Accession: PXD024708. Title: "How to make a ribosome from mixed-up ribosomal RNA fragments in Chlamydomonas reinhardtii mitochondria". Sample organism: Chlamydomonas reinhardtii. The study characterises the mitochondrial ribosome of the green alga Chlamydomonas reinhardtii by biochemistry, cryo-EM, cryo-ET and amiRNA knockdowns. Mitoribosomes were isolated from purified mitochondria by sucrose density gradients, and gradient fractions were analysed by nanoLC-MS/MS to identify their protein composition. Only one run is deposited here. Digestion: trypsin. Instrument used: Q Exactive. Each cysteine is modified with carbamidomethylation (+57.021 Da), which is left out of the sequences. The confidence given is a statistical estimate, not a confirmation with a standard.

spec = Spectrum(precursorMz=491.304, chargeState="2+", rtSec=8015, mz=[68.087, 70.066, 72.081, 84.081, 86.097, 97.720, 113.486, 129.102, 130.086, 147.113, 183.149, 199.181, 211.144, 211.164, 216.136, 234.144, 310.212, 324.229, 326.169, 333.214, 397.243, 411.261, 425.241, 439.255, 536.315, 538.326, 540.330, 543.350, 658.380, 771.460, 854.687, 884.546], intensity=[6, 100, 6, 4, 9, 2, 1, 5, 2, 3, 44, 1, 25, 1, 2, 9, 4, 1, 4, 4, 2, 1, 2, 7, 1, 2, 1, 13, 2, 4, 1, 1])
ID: PLLDPLVSK
Match probability: 99%
Runners-up: nothing close
Modified residues: none
Molecular formula: C46H80N10O13
Monoisotopic mass: 980.5906 Da
Explained intensity: 94%
Bond coverage: 8 of 8
From protein: Uncharacterized protein (CHLRE_17g696550v5, A0A2K3CNM3)
Taxon: Chlamydomonas reinhardtii
Observed mass: 980.593 Da
Termini: one end was not made by the enzyme
Peak annotations: 70.066 [imm P], 72.081 [imm V], 84.081 [imm K-NH3], 86.097 [imm L/I], 129.102 [y1-H2O], 130.086 [y1-NH3], 147.113 [y1], 183.149 [a2], 211.144 [b2], 216.136 [y2-H2O], 234.144 [y2], 310.212 [PLV internal], 324.229 [b3], 326.169 [LDP internal], 333.214 [y3], 397.243 [PLVS internal], 411.261 [a4], 425.241 [DPLV internal], 439.255 [b4], 536.315 [b5], 543.350 [y5], 658.380 [y6], 771.460 [y7], 884.546 [y8]